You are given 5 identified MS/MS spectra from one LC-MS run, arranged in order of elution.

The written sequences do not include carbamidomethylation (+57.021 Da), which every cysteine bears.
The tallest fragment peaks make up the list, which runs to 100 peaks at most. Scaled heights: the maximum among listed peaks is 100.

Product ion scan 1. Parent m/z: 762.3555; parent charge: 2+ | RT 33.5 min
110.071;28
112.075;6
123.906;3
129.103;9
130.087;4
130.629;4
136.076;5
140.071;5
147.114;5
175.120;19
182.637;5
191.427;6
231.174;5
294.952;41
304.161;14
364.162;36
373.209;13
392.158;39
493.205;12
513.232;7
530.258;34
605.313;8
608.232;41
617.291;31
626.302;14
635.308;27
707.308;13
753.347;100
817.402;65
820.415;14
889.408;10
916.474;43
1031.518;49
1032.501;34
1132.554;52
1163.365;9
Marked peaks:
175.120: y1+ +R
304.161: y2+ +E
530.258: y4+ +PE
617.291: y5+ +S
817.402: y7+ +SL
916.474: y8+ +V
1132.554: y10+ +TD
635.308: y11++ +H
140.071: b1+ +(ac)-P
392.158: b3+ +DH
493.205: b4+ +T
608.232: b5+ +D
707.308: b6+ +V
513.232: y4-NH3+
626.302: y11-H2O++
889.408: b8-H2O+
112.075: a1+
364.162: a3+
753.347: precursor-H2O++
110.071: immonium H
Peptide: (ac)-PDHTDVSLSPEER (99%)

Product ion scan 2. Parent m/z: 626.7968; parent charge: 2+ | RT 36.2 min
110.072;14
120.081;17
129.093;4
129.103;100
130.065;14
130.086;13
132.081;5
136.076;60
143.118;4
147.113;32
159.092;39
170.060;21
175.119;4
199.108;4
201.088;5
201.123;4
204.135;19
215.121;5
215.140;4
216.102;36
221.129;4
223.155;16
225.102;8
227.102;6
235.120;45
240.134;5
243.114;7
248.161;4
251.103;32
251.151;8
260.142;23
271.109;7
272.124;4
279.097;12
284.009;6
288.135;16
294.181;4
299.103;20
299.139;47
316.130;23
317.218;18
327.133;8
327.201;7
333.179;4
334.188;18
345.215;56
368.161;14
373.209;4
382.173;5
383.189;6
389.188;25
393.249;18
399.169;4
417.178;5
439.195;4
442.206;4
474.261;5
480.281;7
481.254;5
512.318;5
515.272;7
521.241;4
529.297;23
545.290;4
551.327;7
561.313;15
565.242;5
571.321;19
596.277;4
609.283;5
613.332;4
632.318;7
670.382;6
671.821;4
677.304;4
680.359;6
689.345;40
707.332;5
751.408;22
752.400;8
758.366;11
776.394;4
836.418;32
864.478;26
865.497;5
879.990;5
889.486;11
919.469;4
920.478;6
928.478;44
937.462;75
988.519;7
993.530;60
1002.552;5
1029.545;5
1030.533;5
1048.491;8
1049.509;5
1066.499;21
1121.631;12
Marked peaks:
147.113: y1+ +K
248.161: y2+ +T
345.215: y3+ +P
474.261: y4+ +E
545.290: y5+ +A
632.318: y6+ +S
689.345: y7+ +G
836.418: y8+ +F
937.462: y9+ +T
1066.499: y10+ +E
316.130: b2+ +WE
417.178: b3+ +T
129.103: y1-H2O+
130.086: y1-NH3+
327.201: y3-H2O+
919.469: y9-H2O+
1048.491: y10-H2O+
399.169: b3-H2O+
288.135: a2+
389.188: a3+
120.081: immonium F
159.092: immonium W
Peptide: WETFGSAEPTK (99%)

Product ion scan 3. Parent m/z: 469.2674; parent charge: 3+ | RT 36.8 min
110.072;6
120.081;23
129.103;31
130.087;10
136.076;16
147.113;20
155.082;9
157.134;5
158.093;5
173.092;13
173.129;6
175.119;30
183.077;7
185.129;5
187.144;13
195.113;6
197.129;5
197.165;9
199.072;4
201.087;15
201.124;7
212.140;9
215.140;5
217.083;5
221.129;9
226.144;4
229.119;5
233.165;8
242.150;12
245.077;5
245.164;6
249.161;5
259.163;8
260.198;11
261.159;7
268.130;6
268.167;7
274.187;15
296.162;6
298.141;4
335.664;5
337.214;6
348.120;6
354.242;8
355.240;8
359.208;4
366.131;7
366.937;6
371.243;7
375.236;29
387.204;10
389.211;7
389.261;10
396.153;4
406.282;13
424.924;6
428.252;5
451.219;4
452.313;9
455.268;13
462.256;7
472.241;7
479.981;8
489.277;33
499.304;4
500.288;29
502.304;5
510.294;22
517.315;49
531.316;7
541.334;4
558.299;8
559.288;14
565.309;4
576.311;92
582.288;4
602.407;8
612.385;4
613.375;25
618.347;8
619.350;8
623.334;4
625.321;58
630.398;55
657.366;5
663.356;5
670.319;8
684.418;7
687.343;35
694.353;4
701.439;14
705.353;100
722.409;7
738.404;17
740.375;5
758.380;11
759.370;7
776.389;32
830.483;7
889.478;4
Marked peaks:
175.119: y1+ +R
274.187: y2+ +V
375.236: y3+ +T
489.277: y4+ +N
576.311: y5+ +S
705.353: y6+ +E
776.389: y7+ +A
889.478: y8+ +L
389.261: b3+ +KFL
517.315: b4+ +Q
259.163: b4++
630.398: b5+ +L
701.439: b6+ +A
830.483: b7+ +E
158.093: y1-NH3+
558.299: y5-H2O+
559.288: y5-NH3+
687.343: y6-H2O+
758.380: y7-H2O+
759.370: y7-NH3+
371.243: b3-H2O+
499.304: b4-H2O+
500.288: b4-NH3+
612.385: b5-H2O+
613.375: b5-NH3+
684.418: b6-NH3+
602.407: a5+
157.134: internal LA-CO
173.092: internal AE-CO
173.129: internal TV-CO
183.077: internal AE-H2O
185.129: internal LA
199.072: internal ES-H2O
201.087: internal AE
201.124: internal TV
217.083: internal ES
233.165: internal FL-CO
242.150: internal LQ
261.159: internal FL
502.304: internal FLQL
120.081: immonium F
Peptide: KFLQLAESNTVR (99%)

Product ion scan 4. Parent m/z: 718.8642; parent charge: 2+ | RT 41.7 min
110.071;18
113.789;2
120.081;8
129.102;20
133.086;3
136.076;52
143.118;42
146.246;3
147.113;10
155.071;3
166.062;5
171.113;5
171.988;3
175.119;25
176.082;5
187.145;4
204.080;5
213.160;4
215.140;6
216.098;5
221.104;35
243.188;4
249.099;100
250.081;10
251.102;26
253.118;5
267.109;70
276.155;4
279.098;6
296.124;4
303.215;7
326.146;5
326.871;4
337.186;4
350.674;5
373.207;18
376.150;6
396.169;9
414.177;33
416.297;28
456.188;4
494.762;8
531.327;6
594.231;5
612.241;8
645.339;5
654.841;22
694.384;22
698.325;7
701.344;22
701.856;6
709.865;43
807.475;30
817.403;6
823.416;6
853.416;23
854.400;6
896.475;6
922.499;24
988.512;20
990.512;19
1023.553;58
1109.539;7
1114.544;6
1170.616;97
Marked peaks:
175.119: y1+ +R
303.215: y2+ +K
416.297: y3+ +I
531.327: y4+ +D
694.384: y5+ +Y
807.475: y6+ +L
922.499: y7+ +D
1023.553: y8+ +T
1170.616: y9+ +F
267.109: b2+ +EH
414.177: b3+ +F
645.339: y10-H2O++
249.099: b2-H2O+
396.169: b3-H2O+
612.241: b5-H2O+
709.865: precursor-H2O++
251.102: internal YD-CO
279.098: internal YD
110.071: immonium H
120.081: immonium F
136.076: immonium Y
Peptide: EHFTDLYDIKR (99%)

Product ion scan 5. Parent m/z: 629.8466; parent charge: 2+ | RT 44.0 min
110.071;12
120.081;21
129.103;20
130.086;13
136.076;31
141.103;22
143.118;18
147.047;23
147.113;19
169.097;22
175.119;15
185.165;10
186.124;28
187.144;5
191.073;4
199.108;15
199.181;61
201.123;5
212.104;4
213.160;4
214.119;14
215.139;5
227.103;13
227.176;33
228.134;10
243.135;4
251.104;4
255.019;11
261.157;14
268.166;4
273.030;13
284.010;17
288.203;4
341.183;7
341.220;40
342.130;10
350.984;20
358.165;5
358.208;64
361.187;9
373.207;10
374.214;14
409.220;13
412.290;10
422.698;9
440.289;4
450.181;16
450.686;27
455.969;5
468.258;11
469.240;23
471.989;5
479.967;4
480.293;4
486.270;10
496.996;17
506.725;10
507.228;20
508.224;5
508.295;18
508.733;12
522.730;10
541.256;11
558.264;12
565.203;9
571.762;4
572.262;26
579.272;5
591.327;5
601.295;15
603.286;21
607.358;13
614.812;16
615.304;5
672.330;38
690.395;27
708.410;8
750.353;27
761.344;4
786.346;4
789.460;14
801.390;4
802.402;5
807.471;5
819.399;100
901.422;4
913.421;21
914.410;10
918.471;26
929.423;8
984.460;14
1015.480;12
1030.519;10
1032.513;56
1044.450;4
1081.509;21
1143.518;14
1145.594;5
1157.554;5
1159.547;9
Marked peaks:
147.113: y1+ +K
261.157: y2+ +N
358.208: y3+ +P
486.270: y4+ +Q
601.295: y5+ +D
672.330: y6+ +A
819.399: y7+ +F
918.471: y8+ +V
1032.513: y9+ +N
1145.594: y10+ +L
227.176: b2+ +LL
341.220: b3+ +N
440.289: b4+ +V
129.103: y1-H2O+
130.086: y1-NH3+
341.183: y3-NH3+
468.258: y4-H2O+
469.240: y4-NH3+
801.390: y7-H2O+
1015.480: y9-NH3+
199.181: a2+
412.290: a4+
361.187: internal NVF
120.081: immonium F
Peptide: LLNVFADQPNK (99%)

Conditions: Taxon: Homo sapiens. Peptides were fragmented with HCD.